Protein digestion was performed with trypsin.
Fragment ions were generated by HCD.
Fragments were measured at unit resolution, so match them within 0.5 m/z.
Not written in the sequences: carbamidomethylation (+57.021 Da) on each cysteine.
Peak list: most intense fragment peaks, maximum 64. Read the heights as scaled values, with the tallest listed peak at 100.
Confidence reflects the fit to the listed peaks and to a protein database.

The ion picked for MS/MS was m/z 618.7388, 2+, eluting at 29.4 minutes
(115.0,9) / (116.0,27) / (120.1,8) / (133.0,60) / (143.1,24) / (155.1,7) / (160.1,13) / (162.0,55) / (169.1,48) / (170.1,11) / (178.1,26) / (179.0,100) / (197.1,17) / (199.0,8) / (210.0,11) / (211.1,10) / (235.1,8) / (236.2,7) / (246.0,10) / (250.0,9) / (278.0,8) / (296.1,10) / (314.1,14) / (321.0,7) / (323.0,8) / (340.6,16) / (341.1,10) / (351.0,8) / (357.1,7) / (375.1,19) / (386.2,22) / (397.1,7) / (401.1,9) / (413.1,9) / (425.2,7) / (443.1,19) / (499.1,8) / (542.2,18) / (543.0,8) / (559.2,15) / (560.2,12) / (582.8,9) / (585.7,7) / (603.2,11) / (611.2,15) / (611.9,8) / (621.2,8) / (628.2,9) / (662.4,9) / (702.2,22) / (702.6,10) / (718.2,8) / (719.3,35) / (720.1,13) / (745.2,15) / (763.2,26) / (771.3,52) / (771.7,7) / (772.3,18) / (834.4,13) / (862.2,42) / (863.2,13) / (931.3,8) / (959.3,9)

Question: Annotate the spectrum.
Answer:
* 179.0 = y1
* 278.0 = y2
* 375.1 = y3
* 197.1 = b2
* 413.1 = b4
* 542.2 = b5
* 702.2 = b6
* 862.2 = b7
* 959.3 = b8
* 162.0 = y1-NH3
* 357.1 = y3-H2O
* 169.1 = a2
* 931.3 = a8
* 543.0 = b5 M+1
* 863.2 = b7 M+1

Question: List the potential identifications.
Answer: VPTDECCPVC
Match confidence: almost certain

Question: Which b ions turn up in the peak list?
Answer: b2, b4, b5, b6, b7 and b8.